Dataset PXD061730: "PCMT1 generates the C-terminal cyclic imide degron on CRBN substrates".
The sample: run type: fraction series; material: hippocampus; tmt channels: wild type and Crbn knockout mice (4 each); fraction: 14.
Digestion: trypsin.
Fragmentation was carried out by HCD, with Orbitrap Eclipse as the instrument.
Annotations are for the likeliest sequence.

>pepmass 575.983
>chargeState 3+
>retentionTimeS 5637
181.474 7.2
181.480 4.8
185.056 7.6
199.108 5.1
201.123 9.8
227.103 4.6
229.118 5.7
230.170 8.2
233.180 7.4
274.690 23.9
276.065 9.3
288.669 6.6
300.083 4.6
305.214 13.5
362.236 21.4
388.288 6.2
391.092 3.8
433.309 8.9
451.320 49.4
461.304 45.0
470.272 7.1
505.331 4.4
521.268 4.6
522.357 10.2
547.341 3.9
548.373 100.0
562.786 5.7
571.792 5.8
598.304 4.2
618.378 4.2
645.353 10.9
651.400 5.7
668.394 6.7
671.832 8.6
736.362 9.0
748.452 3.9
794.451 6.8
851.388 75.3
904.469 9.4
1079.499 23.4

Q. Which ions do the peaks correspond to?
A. 451.320 -> y1 | 548.373 -> y2 | 274.690 -> y2++ | 362.236 -> b1 | 461.304 -> b2 | 736.362 -> b4 | 851.388 -> b5 | 1079.499 -> b7 | 433.309 -> a2 | 201.123 -> DI-CO internal | 229.118 -> DI internal | 276.065 -> DC[Carbamidomethyl] internal | 391.092 -> DC[Carbamidomethyl]D internal | 305.214 -> tag ion

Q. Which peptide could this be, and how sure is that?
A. [TMTpro]-GVDC[Carbamidomethyl]DIDVPK[TMTpro]
Assignment confidence: 99%
Alternatives: none found